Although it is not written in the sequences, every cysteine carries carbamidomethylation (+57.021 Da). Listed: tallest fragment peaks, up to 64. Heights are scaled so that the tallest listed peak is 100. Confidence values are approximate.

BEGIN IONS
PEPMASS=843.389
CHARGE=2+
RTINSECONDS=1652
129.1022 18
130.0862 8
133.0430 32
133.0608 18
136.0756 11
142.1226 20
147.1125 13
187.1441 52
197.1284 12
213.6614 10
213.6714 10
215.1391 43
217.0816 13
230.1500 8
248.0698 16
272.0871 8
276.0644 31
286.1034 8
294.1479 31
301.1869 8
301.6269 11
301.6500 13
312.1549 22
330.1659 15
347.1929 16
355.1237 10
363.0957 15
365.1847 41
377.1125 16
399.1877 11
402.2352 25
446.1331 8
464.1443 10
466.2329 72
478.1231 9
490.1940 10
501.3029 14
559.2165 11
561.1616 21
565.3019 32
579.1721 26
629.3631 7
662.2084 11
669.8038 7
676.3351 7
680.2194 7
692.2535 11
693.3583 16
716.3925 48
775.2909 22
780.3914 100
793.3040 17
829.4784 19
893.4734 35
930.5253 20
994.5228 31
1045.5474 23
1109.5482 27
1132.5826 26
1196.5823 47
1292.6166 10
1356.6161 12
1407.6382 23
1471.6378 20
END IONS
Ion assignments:
ion	m/z
y1 +K	147.1125
y2 +M[Oxidation]	294.1479
y3 +A	365.1847
y4 +T	466.2329
y5 +V	565.3019
y6 +Q	693.3583
y7 +S	780.3914
y8 +I	893.4734
y9 +T	994.5228
y10 +D	1109.5482
y11 +S	1196.5823
y12 +C	1356.6161
y13 +D	1471.6378
b2 +IT	215.1391
b3 +D	330.1659
b4 +C	490.1940
b6 +SD	692.2535
b7 +T	793.3040
y1-18	129.1022
y1-17	130.0862
y2-64	230.1500
y3-64	301.1869
y4-64	402.2352
y5-64	501.3029
y6-64	629.3631
y6-17	676.3351
y7-64	716.3925
y8-64	829.4784
y9-64	930.5253
y10-64	1045.5474
y11-64	1132.5826
y12-64	1292.6166
y12-18(2+)	669.8038
y13-64	1407.6382
b2-18	197.1284
b3-18	312.1549
b5-18	559.2165
b7-18	775.2909
a2	187.1441
internal TD	217.0816
internal CS	248.0698
internal DC	276.0644
internal DCS	363.0957
internal TDC	377.1125
internal TDCS	464.1443
internal DCSD	478.1231
imm C(cam)	133.0430
Match: ITDCSDTISQVTAM[Oxidation]K - 0.99
Calculated mass: 1684.7648 Da; Explained intensity: 83%; Backbone bonds with an ion: 13 of 14; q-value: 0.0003; Precursor neutral mass: 1684.763 Da

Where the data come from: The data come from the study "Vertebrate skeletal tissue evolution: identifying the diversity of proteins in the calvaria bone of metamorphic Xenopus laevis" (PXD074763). The sample is from Xenopus laevis. Sample details: material: calvaria bone (frontoparietal); time: stage NF60 (metamorphic tadpole). Protease: trypsin. Note that the data were acquired on Q Exactive HF-X with HCD fragmentation.